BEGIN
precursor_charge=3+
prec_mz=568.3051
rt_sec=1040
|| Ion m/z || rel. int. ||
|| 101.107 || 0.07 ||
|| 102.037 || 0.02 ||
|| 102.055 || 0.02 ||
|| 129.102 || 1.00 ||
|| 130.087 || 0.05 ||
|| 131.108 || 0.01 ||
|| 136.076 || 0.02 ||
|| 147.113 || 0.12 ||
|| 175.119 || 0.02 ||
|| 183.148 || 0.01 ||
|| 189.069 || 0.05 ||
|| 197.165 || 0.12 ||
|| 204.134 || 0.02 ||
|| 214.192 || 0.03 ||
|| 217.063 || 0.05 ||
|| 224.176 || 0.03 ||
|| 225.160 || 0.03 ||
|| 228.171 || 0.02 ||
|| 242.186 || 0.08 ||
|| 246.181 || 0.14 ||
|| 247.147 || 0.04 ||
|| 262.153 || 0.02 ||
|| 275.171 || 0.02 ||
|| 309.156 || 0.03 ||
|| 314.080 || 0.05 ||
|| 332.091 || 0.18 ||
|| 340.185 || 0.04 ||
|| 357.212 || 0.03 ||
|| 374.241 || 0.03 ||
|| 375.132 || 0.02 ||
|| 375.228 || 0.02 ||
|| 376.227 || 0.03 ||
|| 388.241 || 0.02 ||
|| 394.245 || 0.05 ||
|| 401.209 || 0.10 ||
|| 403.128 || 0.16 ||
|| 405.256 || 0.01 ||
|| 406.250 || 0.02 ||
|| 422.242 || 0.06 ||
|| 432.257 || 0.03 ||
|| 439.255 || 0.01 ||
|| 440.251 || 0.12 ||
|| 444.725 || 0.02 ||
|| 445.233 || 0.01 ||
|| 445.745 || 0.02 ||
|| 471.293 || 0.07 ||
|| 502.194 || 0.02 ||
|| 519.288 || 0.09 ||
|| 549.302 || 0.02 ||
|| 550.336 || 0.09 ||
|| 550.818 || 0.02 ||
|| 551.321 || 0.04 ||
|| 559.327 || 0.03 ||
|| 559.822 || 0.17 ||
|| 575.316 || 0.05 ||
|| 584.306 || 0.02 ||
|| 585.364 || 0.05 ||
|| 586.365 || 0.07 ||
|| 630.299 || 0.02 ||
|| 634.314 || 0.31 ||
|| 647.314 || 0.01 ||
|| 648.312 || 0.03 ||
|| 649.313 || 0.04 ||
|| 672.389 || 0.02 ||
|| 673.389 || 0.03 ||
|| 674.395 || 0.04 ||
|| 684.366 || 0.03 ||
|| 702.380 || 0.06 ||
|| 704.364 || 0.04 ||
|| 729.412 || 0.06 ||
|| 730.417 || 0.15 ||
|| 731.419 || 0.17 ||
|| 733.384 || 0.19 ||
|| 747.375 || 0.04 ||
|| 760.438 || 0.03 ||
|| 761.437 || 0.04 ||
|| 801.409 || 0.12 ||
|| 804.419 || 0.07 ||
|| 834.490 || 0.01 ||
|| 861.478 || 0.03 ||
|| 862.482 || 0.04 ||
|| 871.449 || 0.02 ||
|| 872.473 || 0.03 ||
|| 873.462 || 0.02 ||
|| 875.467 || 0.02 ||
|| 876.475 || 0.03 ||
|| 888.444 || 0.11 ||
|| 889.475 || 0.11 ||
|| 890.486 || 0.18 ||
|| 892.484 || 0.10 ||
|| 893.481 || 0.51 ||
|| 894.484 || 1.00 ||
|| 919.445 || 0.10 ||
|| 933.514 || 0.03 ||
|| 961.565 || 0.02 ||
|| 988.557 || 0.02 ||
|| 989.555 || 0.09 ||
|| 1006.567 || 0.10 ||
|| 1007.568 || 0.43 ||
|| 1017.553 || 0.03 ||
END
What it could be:
  TKLGSNTISPEGETIR [very likely]
Formula: C71H123N21O27; Precursor mass error: +2.2 ppm; Share of listed intensity explained: 8%; Backbone bonds with an ion: 6 of 15; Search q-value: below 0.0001; Source protein: DNA topoisomerase (ATP-hydrolyzing) (Amuc_1194, B2URD4); Protein positions: 312-327; Protein's organism: Akkermansia muciniphila; Precursor neutral mass: 1701.893 Da; Residues the ladder does not order: T1-T7, G12-I15
Fragment ions:
- 175.119: y1
- 575.316: y5
- 704.364: y6
- 801.409: y7
- 401.209: y7++
- 888.444: y8
- 444.725: y8++
- 702.380: b7
- 584.306: b6-NH3
- 684.366: b7-H2O
- 649.313: b13-NH3++
- 101.107: K immonium
- 102.055: E immonium

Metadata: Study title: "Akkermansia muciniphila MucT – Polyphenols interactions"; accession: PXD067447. Sample source (organism): Akkermansia muciniphila ATCC BAA-835. Sample details: strain: MucT (ATCC BAA-835); material: cells; medium: basal medium; treatment: vehicle control; time: 12 h. Protease used: trypsin. How were the spectra acquired? On Orbitrap Exploris 480, using HCD.